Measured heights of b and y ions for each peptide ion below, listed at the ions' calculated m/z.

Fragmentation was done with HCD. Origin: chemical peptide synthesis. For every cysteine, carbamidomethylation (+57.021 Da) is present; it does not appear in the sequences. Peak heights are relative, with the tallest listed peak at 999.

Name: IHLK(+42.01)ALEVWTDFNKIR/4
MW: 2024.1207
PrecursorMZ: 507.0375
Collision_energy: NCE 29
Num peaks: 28
175.119 80 y1
251.150 160 b2
267.674 120 b4 2+
288.203 60 y2
303.192 120 b5 2+
339.208 70 y5 2+
359.734 40 b6 2+
360.526 40 y8 3+
364.234 110 b3
393.549 20 y9 3+
396.722 80 y6 2+
416.298 30 y3
424.255 40 b7 2+
447.246 400 y7 2+
530.341 90 y4
534.340 310 b4
540.285 999 y8 2+
589.819 539 y9 2+
605.377 949 b5
654.341 450 y10 2+
677.409 160 y5
710.883 50 y11 2+
718.461 310 b6
792.436 280 y6
847.504 300 b7
893.484 450 y7
946.572 50 b8
1079.563 130 y8

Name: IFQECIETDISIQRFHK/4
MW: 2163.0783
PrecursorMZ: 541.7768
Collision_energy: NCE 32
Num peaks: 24
147.113 190 y1
261.160 160 b2
284.172 90 y2
358.204 20 y5 2+
389.218 200 b3
414.746 40 y6 2+
415.563 20 y10 3+
458.262 320 y7 2+
514.804 460 y8 2+
518.261 230 b4
572.317 300 y9 2+
622.841 999 y10 2+
687.362 759 y11 2+
715.400 180 y5
743.904 120 y12 2+
791.376 60 b6
823.920 20 y13 2+
828.484 80 y6
888.441 20 y14 2+
915.516 280 y7
920.418 20 b7
1028.600 50 y8
1143.627 30 y9
1244.675 20 y10

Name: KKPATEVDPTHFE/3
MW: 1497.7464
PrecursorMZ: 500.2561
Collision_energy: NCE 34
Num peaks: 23
129.102 320 b2 2+
148.060 290 y1
257.197 150 b2
263.671 20 b5 2+
295.129 170 y2
315.648 500 y5 2+
328.192 170 b6 2+
373.161 100 y6 2+
377.727 70 b7 2+
425.287 60 b4
432.188 509 y3
435.240 150 b8 2+
526.335 80 b5
533.235 190 y4
602.820 20 b11 2+
621.786 20 y11 2+
630.288 999 y5
655.377 420 b6
745.315 400 y6
754.446 40 b7
844.384 120 y7
869.473 40 b8
973.426 30 y8

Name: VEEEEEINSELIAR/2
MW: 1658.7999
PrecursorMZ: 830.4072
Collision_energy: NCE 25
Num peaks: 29
175.119 90 y1
229.118 490 b2
246.156 350 y2
358.161 260 b3
359.240 200 y3
472.324 180 y4
487.203 210 b4
587.309 10 y10 2+
601.367 120 y5
616.246 170 b5
651.830 20 y11 2+
688.399 300 y6
716.352 100 y12 2+
745.289 240 b6
780.873 40 y13 2+
802.442 999 y7
858.373 160 b7
915.526 679 y8
972.416 30 b8
1044.568 549 y9
1059.448 30 b9
1173.611 450 y10
1188.490 30 b10
1301.574 50 b11
1302.654 300 y11
1414.658 60 b12
1431.696 330 y12
1485.696 10 b13
1560.739 30 y13

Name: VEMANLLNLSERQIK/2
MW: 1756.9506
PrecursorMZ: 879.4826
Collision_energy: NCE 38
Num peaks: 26
147.113 100 y1
229.118 999 b2
260.197 40 y2
360.159 220 b3
388.255 30 y3
431.196 90 b4
544.357 210 y4
545.239 50 b5
550.825 30 y9 2+
658.323 80 b6
664.388 40 y11 2+
673.399 90 y5
699.907 30 y12 2+
760.431 310 y6
765.427 20 y13 2+
771.407 30 b7
873.515 250 y7
987.558 599 y8
998.534 50 b9
1100.642 699 y9
1213.726 250 y10
1327.769 320 y11
1370.710 30 b12
1398.806 200 y12
1498.768 30 b13
1529.847 120 y13

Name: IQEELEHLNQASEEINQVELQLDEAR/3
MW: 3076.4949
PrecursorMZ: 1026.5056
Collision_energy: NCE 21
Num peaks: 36
175.119 158 y1
242.150 53 b2
246.156 158 y2
375.199 105 y3
490.226 263 y4
603.310 315 y5
617.807 53 b10 2+
653.325 53 b11 2+
657.836 105 y11 2+
714.378 105 y12 2+
731.368 421 y6
825.884 631 b14 2+
844.452 368 y7
882.426 315 b15 2+
886.937 105 y15 2+
939.447 263 b16 2+
973.495 999 y8
986.485 53 y17 2+
992.505 53 b8
1003.477 789 b17 2+
1053.011 683 b18 2+
1072.563 526 y9
1106.548 53 b9
1117.532 315 b19 2+
1174.074 210 b20 2+
1200.622 158 y10
1238.104 210 b21 2+
1294.646 105 b22 2+
1305.643 105 b11
1314.665 368 y11
1392.675 105 b12
1418.683 53 y24 2+
1427.749 105 y12
1521.718 53 b13
1650.761 53 b14
1763.845 105 b15

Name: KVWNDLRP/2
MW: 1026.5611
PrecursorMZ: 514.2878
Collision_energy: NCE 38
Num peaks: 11
116.071 209 y1
228.171 81 b2
272.172 81 y2
385.256 950 y3
414.250 32 b3
456.756 16 b7 2+
500.283 81 y4
614.326 242 y5
643.320 48 b5
800.405 999 y6
899.473 403 y7

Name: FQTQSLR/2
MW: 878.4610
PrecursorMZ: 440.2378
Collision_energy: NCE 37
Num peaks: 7
175.119 390 y1
276.134 130 b2
288.203 70 y2
375.235 230 y3
503.294 220 y4
604.341 999 y5
732.400 180 y6

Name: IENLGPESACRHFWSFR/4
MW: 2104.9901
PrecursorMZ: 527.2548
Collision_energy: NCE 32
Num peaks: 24
175.119 130 y1
243.134 200 b2
322.187 20 y2
357.177 90 b3
409.219 50 y3
440.217 10 y6 2+
451.880 30 y10 3+
470.261 30 b4
518.267 60 y7 2+
527.246 400 y12 3+
546.253 350 y13 3+
583.947 90 y14 3+
595.299 80 y4
598.283 40 y8 2+
621.962 40 y15 3+
633.801 60 y9 2+
664.976 30 y16 3+
677.317 340 y10 2+
741.838 170 y11 2+
790.365 529 y12 2+
818.875 999 y13 2+
875.418 100 y14 2+
879.426 30 y6
932.439 20 y15 2+

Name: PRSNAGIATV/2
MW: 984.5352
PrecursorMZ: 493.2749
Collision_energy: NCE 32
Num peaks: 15
118.086 160 y1
219.134 599 y2
254.161 40 b2
263.640 20 b5 2+
290.171 40 y3
292.151 150 b6 2+
348.693 110 b7 2+
384.212 70 b8 2+
434.735 80 b9 2+
455.236 40 b4
526.273 80 b5
583.295 999 b6
696.379 969 b7
767.416 949 b8
868.464 110 b9

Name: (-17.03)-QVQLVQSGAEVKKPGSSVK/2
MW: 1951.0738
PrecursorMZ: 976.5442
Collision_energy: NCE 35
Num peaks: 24
147.113 10 y1
211.108 50 b2
333.213 10 y3
339.166 999 b3
420.245 10 y4
452.250 370 b4
477.267 20 y5
551.319 110 b5
574.320 360 y6
637.359 10 y13 2+
701.388 30 y14 2+
702.414 120 y7
750.923 20 y15 2+
807.465 10 y16 2+
810.441 10 b16 2+
830.509 60 y8
929.578 40 y9
1058.620 30 y10
1129.658 20 y11
1186.679 60 y12
1273.711 90 y13
1378.769 20 b13
1401.770 60 y14
1500.838 30 y15